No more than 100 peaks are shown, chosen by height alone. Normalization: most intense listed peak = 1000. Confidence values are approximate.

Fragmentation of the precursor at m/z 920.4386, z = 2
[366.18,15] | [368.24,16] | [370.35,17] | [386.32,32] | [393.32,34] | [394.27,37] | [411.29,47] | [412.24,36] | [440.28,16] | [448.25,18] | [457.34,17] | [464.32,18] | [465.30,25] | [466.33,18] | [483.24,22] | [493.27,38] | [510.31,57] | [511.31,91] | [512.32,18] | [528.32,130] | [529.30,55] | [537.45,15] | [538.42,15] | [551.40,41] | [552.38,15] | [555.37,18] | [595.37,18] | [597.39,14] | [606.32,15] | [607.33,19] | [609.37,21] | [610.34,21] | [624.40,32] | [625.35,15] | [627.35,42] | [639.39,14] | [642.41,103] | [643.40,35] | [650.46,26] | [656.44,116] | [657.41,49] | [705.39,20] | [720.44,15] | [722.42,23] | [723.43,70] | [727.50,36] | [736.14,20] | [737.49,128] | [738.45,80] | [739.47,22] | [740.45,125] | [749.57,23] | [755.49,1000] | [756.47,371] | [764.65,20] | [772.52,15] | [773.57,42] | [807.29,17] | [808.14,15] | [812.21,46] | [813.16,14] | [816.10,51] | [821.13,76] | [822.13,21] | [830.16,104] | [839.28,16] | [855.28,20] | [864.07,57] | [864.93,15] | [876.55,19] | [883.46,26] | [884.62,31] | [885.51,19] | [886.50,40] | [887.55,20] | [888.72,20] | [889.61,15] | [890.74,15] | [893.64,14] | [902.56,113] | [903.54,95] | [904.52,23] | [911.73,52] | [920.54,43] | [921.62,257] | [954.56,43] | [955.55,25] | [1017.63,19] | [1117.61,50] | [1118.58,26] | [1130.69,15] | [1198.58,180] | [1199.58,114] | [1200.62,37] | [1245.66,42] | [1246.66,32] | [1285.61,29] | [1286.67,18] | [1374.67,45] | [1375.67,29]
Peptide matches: {"LPKDTSPGSAYQEGGGLY": "confident"}
Mods: none
Calculated mass: 1838.8687 Da
Backbone bonds with an ion: 9 of 17
Protein match: 26S proteasome non-ATPase regulatory subunit 1 (PSMD1, Q99460)
Species: Homo sapiens
Neutral mass: 1838.863 Da
Explained peaks:
723.43	y7
886.50	y8
1198.58	y12
1285.61	y13
864.07	y17 2+
642.41	b6
883.46	b9
954.56	b10
1117.61	b11
1245.66	b12
1374.67	b13
830.16	b17 2+
705.39	y7-H2O
624.40	b6-H2O
722.42	b7-NH3
643.40	b6 isotope
887.55	y8 isotope
955.55	b10 isotope
1118.58	b11 isotope
1199.58	y12 isotope
1246.66	b12 isotope
1286.67	y13 isotope
1375.67	b13 isotope

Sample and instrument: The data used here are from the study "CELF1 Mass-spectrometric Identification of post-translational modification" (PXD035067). The sample is from Homo sapiens. The study asks how phosphorylation controls the stability of the RNA-binding protein CELF1 during epithelial-to-mesenchymal transition of breast epithelial cells. GFP-tagged CELF1 was expressed in MCF-10A cells treated with TGF-beta and the proteasome inhibitor MG-132, pulled down with GFP-trap, gel-purified and digested separately with trypsin or chymotrypsin to map post-translational modification sites. GFP-trap immunoprecipitation of GFP-CELF1, SDS-PAGE gel excision (50-120 kDa), trypsin or chymotrypsin digestion; nano-LC C18 45 min gradient, Orbitrap Fusion Lumos DDA top 30, CID ion trap MS/MS; Mascot search with phospho and GlyGly modifications. Sample conditions: strain: MCF-10A; material: cells, GFP-CELF1 immunoprecipitate gel band; genotype: overexpression of GFP-tagged wild-type CELF1; extract: chymotrypsin digest. Proteolysis was carried out with chymotrypsin. For these measurements the instrument was Orbitrap Fusion Lumos and fragmentation was done by CID. Fragment tolerance: 0.5 m/z.